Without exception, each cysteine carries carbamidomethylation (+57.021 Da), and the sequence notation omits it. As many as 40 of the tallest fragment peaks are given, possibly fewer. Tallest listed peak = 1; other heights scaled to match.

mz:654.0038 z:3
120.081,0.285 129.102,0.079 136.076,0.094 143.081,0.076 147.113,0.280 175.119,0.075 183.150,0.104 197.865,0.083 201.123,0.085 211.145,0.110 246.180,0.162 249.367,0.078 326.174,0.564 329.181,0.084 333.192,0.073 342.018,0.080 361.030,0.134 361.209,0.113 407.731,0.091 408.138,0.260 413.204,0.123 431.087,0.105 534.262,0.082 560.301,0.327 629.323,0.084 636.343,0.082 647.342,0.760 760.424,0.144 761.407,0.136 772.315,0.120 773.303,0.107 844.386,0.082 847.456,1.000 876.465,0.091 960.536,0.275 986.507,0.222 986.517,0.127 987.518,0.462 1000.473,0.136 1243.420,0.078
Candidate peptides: {"TGNNASGSTPLISISPQTSK": "90%"}
Modifications: none; Calculated mass: 1958.9909 Da; Precursor mass error: -0.7 ppm; Explained intensity: 48%; Cleavages seen: 6 of 19; Species: Trichoplusia ni; Observed mass: 1958.990 Da
Peak assignments:
y1-H2O 129.102
y1 147.113
int PL-CO 183.150
int IS 201.123
int PL 211.145
y5 560.301
y6-H2O 629.323
y6 647.342
y7 760.424
b9-H2O 772.315
b9-NH3 773.303
y8 847.456
y9 960.536
b11 1000.473

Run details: The study's record names Spodoptera frugiperda and Trichoplusia ni. Experimental condition: strain: High Five; material: cells; extract: tryptic peptides, high pH reversed-phase prefractionated; method: MaxQuant Andromeda peak list, HCD FTMS. The digest was prepared with trypsin. Note that fragments of known charge are reported as if singly charged.